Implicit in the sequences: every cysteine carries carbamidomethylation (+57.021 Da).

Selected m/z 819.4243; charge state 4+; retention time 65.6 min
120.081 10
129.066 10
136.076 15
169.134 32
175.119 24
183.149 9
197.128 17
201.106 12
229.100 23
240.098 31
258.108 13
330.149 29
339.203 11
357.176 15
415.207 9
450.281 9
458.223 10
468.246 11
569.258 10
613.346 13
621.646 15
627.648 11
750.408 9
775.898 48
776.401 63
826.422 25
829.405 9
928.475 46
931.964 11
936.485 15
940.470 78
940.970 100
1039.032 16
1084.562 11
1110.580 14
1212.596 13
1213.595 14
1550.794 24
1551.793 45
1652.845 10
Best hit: [Acetyl]-SQVTENKVISAPVPMTPLQEFWHYFKR
Match confidence: near certain, 99%
Could also be: none in contention
Formula: C152H228N38O41S; Error: +1.1 ppm; Matched intensity: 91%; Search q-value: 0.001; Protein's organism: Escherichia coli; Observed mass: 3273.668 Da
Assignments: y1 = 175.119, y3 = 450.281, y4 = 613.346, y5 = 750.408, y6 = 936.485, y8 = 1212.596, y11 = 1550.794, y11^2 = 775.898, y12^2 = 826.422, y14^2 = 940.470, b2 = 258.108, b3 = 357.176, b4 = 458.223, b7 = 829.405, b7^2 = 415.207, b8 = 928.475, y14-17^2 = 931.964, b2-18 = 240.098, b5-18 = 569.258, b10-18 = 1110.580, int(PV-28) = 169.134, int(PV) = 197.128, int(PM-28) = 201.106, int(PM) = 229.100, int(PMT) = 330.149, int(PLQ) = 339.203, int(PLQE) = 468.246, F immonium = 120.081, Y immonium = 136.076, y11^2 iso1 = 776.401, y14^2 iso1 = 940.970, y8 iso1 = 1213.595, y11 iso1 = 1551.793

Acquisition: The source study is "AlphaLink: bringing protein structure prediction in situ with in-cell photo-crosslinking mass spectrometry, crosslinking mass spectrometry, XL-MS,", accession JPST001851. Sample from Escherichia coli. Sample details: run type: fraction series; strain: K12; material: cells; treatment: photo-leucine labelling and in-cell UV crosslinking; dose: 0.75 mM photo-leucine; time: 22 h growth; medium: M9 minimal medium with 0.2% glucose; extract: membrane fraction, crosslinked peptides enriched by SCX and SEC; fraction: SCX18_SEC6. The proteins had been digested by trypsin. Instrument | Orbitrap Fusion Lumos.